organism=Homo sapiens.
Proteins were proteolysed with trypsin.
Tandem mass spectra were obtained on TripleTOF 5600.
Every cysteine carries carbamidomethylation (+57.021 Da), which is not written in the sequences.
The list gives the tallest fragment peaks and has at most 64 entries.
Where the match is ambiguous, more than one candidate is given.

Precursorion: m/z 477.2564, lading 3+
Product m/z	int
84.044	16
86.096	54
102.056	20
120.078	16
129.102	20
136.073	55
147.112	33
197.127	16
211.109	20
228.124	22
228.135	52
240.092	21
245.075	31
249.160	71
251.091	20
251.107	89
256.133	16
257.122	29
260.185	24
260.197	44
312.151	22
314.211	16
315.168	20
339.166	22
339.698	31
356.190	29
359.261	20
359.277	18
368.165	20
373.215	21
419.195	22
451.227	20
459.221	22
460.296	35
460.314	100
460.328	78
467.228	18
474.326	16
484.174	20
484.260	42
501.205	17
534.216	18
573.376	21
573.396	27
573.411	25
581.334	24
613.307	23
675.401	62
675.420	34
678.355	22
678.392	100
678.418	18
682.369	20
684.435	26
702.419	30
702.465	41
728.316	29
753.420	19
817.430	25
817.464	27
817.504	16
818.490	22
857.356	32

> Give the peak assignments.
- 147.112: y1 +K
- 260.197: y2 +L
- 359.261: y3 +V
- 460.314: y4 +T
- 573.396: y5 +I
- 817.464: y7 +DE
- 228.135: b2 +VQ
- 356.190: b3 +Q
- 484.260: b4 +Q
- 728.316: b6 +ED
- 857.356: b7 +E
- 129.102: y1-H2O
- 684.435: y6-H2O
- 211.109: b2-NH3
- 339.166: b3-NH3
- 467.228: b4-NH3
- 84.044: immonium E-H2O
- 86.096: immonium L/I
- 102.056: immonium E

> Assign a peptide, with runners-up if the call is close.
  VQQQEDEITVLK | secure